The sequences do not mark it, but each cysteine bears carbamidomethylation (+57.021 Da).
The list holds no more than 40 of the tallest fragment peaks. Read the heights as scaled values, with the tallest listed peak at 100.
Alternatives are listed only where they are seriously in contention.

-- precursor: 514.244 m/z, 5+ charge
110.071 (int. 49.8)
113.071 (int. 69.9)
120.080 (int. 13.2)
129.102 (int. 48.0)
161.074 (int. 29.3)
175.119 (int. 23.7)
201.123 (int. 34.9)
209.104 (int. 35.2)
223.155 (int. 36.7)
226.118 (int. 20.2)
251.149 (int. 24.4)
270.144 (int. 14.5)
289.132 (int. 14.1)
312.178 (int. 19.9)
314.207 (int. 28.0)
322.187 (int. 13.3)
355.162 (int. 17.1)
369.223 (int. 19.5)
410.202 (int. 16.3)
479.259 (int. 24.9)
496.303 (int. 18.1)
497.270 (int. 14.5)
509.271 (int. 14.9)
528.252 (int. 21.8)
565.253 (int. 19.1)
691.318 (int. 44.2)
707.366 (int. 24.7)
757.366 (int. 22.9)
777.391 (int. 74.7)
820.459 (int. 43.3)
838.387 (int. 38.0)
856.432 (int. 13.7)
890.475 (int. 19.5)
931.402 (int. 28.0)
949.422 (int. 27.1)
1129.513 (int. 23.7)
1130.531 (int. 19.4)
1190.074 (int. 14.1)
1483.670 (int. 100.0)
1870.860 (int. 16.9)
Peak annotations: y12 at 1483.670 | imm H at 110.071 | y5 at 691.318 | y6 at 838.387 | a2 at 161.074 | y9 at 1129.513 | y1 at 175.119 | y4 at 528.252 | y2 at 312.178 | y9²⁺ at 565.253 | int. PQE at 355.162 | y15 at 1870.860 | int. PPQS at 410.202 | int. PPQSV at 509.271 | y20²⁺ at 1190.074 | imm F at 120.080
Top hit: GMPPQSVVCKPQEPGHFYSEHR
Match confidence: strong, 90%
Next best: none close
Chemical formula: C112H167N33O33S2
Matched intensity: 40%
Cleavages seen: 9 of 21

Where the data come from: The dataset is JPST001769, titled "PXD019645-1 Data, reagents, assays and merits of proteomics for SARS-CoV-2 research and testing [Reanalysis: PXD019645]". Protein cleavage by trypsin. Spectrometer: Orbitrap Fusion Lumos.